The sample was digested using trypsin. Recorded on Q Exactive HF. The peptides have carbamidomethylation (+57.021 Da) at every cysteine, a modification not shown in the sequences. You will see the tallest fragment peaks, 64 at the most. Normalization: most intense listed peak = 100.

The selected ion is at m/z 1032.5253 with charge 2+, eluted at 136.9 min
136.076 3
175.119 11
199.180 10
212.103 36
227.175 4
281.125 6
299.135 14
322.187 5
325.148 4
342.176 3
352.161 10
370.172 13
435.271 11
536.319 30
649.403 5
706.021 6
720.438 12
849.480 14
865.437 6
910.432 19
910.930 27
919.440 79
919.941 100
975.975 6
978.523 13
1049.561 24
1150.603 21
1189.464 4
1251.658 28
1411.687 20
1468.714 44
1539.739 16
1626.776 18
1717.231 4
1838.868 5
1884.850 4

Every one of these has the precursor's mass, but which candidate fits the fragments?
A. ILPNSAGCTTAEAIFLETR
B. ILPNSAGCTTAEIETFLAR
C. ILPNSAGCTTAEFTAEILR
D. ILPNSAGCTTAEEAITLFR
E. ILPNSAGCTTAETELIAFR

Answer: D (ILPNSAGCTTAEEAITLFR).

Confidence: almost certain, 99%
Annotation:
- y1 +R, 175.119
- y2 +F, 322.187
- y3 +L, 435.271
- y4 +T, 536.319
- y5 +I, 649.403
- y6 +A, 720.438
- y7 +E, 849.480
- y8 +E, 978.523
- y9 +A, 1049.561
- y10 +T, 1150.603
- y11 +T, 1251.658
- y12 +C, 1411.687
- y13 +G, 1468.714
- y14 +A, 1539.739
- y15 +S, 1626.776
- y17++ +PN, 919.440
- y18++ +L, 975.975
- b2 +IL, 227.175
- y17-H2O++, 910.432
- y17-NH3++, 910.930
- a2, 199.180
- PN internal, 212.103
- PNS-H2O internal, 281.125
- PNS internal, 299.135
- PNSA internal, 370.172
- y17++ isotope, 919.941